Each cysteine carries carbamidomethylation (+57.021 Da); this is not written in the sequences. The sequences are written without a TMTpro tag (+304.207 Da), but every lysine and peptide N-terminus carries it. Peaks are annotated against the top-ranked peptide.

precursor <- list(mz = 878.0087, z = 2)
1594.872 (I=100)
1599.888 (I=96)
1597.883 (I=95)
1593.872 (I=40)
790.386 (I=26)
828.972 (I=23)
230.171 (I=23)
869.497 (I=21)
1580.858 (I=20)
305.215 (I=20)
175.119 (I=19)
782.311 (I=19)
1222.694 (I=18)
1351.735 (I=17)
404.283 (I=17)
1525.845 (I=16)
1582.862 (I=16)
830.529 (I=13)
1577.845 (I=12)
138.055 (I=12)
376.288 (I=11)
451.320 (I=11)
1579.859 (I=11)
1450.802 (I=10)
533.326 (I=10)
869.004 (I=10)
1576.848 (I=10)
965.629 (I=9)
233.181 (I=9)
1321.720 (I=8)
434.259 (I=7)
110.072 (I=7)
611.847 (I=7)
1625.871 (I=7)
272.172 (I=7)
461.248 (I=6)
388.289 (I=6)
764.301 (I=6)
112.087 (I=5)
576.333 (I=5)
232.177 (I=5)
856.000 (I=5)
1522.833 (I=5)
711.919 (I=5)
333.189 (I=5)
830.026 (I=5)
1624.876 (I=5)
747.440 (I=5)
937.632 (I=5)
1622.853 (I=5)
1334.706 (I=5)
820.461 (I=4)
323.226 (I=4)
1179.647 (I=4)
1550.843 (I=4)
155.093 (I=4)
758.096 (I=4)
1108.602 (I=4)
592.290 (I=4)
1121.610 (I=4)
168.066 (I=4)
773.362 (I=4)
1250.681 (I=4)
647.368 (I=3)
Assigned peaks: y1 +R at 175.119; y3 +AS at 333.189; y4 +Q at 461.248; y5 +M at 592.290; y7 +PT at 790.386; y8 +K at 1222.694; y8^2 at 611.847; y9 +E at 1351.735; b1 +V at 404.283; b2 +E at 533.326; b3 +K at 965.629; b7^2 at 711.919; b8^2 +A at 747.440; y7-NH3 at 773.362; y9-NH3 at 1334.706; a1 at 376.288; a3 at 937.632; prec-H2O^2 at 869.004; prec-NH3^2 at 869.497; Imm-R-NH3 at 112.087; intact tag at 305.215
Best hit: VEKPTMQASR (confidence 99%)
Modified residues: only the fixed ones
Molecular formula: C63[13C]14H133N17[15N]4O22S
Monoisotopic mass: 1754.0006 Da
Error: +1.3 ppm
Backbone bonds with an ion: 8 of 9
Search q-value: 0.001
Neutral mass: 1754.003 Da

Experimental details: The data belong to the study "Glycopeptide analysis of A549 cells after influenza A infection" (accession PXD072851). The protein sample was treated with trypsin for digestion. Fragmentation = HCD.